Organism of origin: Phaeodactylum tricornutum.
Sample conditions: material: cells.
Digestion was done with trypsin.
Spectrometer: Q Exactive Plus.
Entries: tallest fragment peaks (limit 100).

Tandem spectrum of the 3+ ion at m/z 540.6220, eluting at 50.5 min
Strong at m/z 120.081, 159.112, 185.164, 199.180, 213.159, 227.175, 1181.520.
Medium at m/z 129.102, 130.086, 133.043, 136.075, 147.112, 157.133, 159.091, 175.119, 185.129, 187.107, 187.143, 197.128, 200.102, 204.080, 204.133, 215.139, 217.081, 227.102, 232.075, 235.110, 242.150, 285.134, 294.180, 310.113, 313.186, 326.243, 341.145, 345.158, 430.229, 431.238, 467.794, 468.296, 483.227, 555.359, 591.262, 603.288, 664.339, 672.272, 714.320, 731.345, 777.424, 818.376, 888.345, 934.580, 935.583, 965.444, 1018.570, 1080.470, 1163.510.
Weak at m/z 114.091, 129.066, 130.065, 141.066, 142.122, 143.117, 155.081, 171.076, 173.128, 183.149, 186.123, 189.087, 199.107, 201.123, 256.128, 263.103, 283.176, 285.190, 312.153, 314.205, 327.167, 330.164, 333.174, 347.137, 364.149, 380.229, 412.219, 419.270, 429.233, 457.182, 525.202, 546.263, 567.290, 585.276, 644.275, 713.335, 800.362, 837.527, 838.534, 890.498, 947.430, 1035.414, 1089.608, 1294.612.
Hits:
1. IIVITDFSQGDHFK - confident, 99%
Formula: C75H114N18O22 | Calculated monoisotopic mass: 1618.8355 Da | Mass error: +5.3 ppm | Backbone bonds with an ion: 12 of 13 | Protein's organism: Phaeodactylum tricornutum | Observed mass: 1618.844 Da | Residues whose order the peaks leave open: none
Peak labels: y1 +K 147.112, y2 +F 294.180, y3 +H 431.238, y4 +D 546.263, y5 +G 603.288, y6 +Q 731.345, y7 +S 818.376, y8 +F 965.444, y8²⁺ 483.227, y9 +D 1080.470, y10 +T 1181.520, y10²⁺ 591.262, y11 +I 1294.612, b2 +II 227.175, b3 +V 326.243, y1-H2O 129.102, y1-NH3 130.086, y5-H2O 585.276, y6-H2O 713.335, y6-NH3 714.320, y7-H2O 800.362, y8-H2O 947.430, y10-H2O 1163.510, a2 199.180, int(IV-CO) 185.164, int(IT-CO) 187.143, int(TD-CO) 189.087, int(IT-H2O) 197.128, int(IV) 213.159, int(IT) 215.139, int(TD) 217.081, int(DF) 263.103, int(HF) 285.134, int(GDH) 310.113, int(ITD-H2O) 312.153, int(VIT) 314.205, int(ITD) 330.164, int(TDF) 364.149, int(VITD) 429.233, int(GDHF) 457.182, F immonium 120.081
Apparently also in the isolation window: AQIGWVEPENVPPGKPGLLR (4+), giving y1 175.119, b2 200.102, b3 313.186, y5 555.359, y8 837.527, y9 934.580